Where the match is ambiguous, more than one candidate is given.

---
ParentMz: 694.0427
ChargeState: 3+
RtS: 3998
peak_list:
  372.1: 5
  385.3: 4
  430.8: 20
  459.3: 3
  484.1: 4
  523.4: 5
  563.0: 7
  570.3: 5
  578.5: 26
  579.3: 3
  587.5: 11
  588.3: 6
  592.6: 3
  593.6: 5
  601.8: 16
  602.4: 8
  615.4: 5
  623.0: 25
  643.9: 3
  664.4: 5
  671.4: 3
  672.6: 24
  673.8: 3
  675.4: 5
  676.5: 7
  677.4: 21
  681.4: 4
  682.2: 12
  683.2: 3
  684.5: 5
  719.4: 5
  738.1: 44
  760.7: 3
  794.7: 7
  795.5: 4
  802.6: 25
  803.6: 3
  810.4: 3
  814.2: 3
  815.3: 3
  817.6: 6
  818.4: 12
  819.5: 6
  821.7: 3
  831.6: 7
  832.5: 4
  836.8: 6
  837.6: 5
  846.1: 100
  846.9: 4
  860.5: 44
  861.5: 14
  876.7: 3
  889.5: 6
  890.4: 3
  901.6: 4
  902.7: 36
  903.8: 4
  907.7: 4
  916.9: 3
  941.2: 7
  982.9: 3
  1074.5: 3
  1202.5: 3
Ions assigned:
- 664.4: y6
- 860.5: y8 +PV
- 430.8: y8(2+)
- 523.4: y10(2+) +GK
- 587.5: y11(2+) +Q
- 623.0: y12(2+) +A
- 672.6: y13(2+) +V
- 738.1: y14(2+) +M
- 802.6: y15(2+) +E
- 846.1: y16(2+) +S
- 902.7: y17(2+) +I
- 372.1: b3-H2O
- 459.3: b4-H2O
- 818.4: b7-H2O
- 601.8: b11-H2O(2+)
- 819.5: b7-H2O isotope
- 861.5: y8 isotope
Candidate sequences:
  EFISEMVAQGKPVLFVGTK (confidence 99%)
Modifications: none; Elemental formula: C96H154N22O27S; Calculated mass: 2079.1074 Da; Share of listed intensity explained: 61%; Bond coverage: 10 of 18; Residues the ladder does not order: E1-F2, G10-K11, P12-V13, L14-K19

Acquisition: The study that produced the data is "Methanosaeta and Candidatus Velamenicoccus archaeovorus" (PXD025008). The sample: run type: fraction series; organism: Methanosaeta and Candidatus Velamenicoccus archaeovorus (enrichment culture); material: cells; medium: methanogenic medium with limonene as carbon source; fraction: gel slice 10. The digestion used trypsin. Data were collected with CID fragmentation on LTQ Orbitrap Velos. Fragment masses are of low resolution, good to about 0.5 m/z.